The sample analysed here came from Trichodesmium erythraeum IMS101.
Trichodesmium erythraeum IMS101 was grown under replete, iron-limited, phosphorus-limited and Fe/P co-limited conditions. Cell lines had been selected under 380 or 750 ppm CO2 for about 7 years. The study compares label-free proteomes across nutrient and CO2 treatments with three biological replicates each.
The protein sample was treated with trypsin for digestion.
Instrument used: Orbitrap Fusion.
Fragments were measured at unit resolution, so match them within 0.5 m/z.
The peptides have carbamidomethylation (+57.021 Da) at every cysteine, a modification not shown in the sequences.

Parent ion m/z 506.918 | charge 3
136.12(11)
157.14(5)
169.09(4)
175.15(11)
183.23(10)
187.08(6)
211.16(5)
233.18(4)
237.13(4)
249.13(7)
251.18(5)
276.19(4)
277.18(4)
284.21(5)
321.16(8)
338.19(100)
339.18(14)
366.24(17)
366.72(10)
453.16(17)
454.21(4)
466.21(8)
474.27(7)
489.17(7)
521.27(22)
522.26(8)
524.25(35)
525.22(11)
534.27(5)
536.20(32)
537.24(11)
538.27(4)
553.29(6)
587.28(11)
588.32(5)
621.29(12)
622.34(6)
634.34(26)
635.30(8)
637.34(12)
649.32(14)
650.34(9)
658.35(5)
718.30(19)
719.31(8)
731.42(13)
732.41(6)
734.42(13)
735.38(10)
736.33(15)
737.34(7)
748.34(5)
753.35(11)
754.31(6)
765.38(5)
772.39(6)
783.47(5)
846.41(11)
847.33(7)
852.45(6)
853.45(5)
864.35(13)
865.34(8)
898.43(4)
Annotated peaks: y1 = 175.15, y2 = 338.19, y3 = 453.16, y4 = 524.25, y5 = 637.34, y6 = 765.38, y7 = 852.45, b2 = 187.08, y1-18 = 157.14, y2-17 = 321.16, y6-17 = 748.34, b2-18 = 169.09, b5-18 = 536.20, b6-18 = 649.32, b7-18 = 736.33, immonium Y = 136.12, y3 isotope = 454.21, y4 isotope = 525.22, b5-18 isotope = 537.24, b7-18 isotope = 737.34
ID: EGMVHISQIADYR, 0.99
Chemical formula: C65H103N19O21S | Matched intensity: 45% | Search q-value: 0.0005 | Protein match: Polyribonucleotide nucleotidyltransferase (pnp, Q115K2) | Precursor neutral mass: 1517.732 Da | Order taken from the database: E1-G2, M3-I6